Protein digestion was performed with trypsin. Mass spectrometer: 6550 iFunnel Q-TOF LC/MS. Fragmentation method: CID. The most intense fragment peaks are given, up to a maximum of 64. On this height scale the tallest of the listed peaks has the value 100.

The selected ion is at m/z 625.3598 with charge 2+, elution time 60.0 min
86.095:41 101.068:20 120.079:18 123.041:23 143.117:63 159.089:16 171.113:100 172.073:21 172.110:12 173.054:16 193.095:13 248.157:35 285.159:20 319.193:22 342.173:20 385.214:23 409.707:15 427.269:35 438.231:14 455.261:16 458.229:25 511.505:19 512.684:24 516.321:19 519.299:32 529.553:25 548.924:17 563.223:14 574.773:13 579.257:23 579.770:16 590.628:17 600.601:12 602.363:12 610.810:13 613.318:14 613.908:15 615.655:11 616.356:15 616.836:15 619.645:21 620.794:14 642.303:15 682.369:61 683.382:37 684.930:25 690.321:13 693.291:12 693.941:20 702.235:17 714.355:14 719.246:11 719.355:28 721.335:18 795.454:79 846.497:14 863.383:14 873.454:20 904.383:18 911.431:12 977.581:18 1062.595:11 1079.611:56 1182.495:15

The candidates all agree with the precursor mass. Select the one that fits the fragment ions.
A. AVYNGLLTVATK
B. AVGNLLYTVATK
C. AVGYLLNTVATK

The answer is AVGNLLYTVATK, option B.

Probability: 0.99
Fragment matches:
86.095	imm L/I
143.117	a2
171.113	b2
248.157	y2
319.193	y3
342.173	b4
438.231	b5-NH3
455.261	b5
519.299	y5
616.356	precursor-H2O²⁺
616.836	precursor-NH3²⁺
682.369	y6
795.454	y7
1062.595	y10-NH3
1079.611	y10